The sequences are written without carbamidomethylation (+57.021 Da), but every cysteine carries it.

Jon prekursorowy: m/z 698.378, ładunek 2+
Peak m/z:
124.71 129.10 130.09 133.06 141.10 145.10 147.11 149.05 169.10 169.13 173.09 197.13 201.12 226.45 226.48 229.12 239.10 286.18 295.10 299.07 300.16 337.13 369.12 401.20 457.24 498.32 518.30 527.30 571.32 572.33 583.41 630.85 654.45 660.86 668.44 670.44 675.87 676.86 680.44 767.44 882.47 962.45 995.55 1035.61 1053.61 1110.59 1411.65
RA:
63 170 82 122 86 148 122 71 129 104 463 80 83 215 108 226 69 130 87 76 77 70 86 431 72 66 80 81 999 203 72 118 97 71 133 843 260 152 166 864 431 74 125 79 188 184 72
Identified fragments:
y1 +K 147.11
y6 571.32
y8 +PV 767.44
y9 +D 882.47
y10 +I 995.55
y11 +D 1110.59
b2 +TA 173.09
b3 +L 286.18
b4 +D 401.20
y1-H2O 129.10
y1-NH3 130.09
y5-NH3 457.24
a2 145.10
int(PV-CO) 169.13
int(PV) 197.13
int(LD-CO) 201.12
int(LD) 229.12
Potential peptides:
1. TALDIDPVPGAAQK (almost certain)
Modified residues: none
Theoretical neutral mass: 1394.7405 Da
Precursor neutral mass: 1394.741 Da

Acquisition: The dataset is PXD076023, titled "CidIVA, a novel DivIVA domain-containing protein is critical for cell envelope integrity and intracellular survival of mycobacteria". Sample details: organism: Mycobacterium smegmatis; material: cell lysate immunoprecipitate; treatment: anti-FLAG pull-down; time: 12 h growth. Proteins were subjected to digestion with trypsin. Instrument: orbitrap, HCD.